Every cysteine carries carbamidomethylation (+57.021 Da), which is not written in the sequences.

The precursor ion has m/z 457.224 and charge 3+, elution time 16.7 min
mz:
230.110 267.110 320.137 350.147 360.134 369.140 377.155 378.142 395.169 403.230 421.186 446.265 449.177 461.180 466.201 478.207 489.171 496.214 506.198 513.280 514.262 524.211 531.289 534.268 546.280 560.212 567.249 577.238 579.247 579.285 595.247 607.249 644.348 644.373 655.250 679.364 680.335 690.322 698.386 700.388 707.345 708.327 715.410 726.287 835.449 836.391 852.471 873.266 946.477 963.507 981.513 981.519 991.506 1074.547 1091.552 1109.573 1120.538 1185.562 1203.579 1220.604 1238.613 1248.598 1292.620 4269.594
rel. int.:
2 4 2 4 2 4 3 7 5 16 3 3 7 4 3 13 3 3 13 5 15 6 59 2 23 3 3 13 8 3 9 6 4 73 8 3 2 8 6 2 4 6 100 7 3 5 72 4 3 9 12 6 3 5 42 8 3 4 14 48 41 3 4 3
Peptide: MEQEHAIQVER - near certain
Elemental formula: C56H92N18O20S | Calculated mass: 1368.6456 Da | Intensity explained: 74% | Bond coverage: 8 of 10 | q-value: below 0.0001 | Neutral mass: 1368.650 Da | Residues whose order the peaks leave open: V9-R11
Identified fragments: {"y6": 715.410, "y5": 644.373, "y7": 852.471, "y4": 531.289, "y10-H2O": 1220.604, "y9-H2O": 1091.552, "y10": 1238.613, "y9-H2O++": 546.280, "y3": 403.230, "y4-NH3": 514.262, "y8": 981.513, "y8-H2O": 963.507, "y9": 1109.573, "b5": 655.250, "b6": 726.287, "internal EQEH": 524.211, "y6-NH3": 698.386, "y4-H2O": 513.280, "internal QEH": 395.169, "internal EH": 267.110, "y7-NH3": 835.449, "internal QEH-H2O": 377.155, "internal QEHA": 466.201}

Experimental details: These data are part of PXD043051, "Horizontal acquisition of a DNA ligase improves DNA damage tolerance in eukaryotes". Sample from Adineta vaga. Recorded for this sample: material: whole animal soluble protein extract. Digestion: trypsin. Note that the instrument was timsTOF Pro.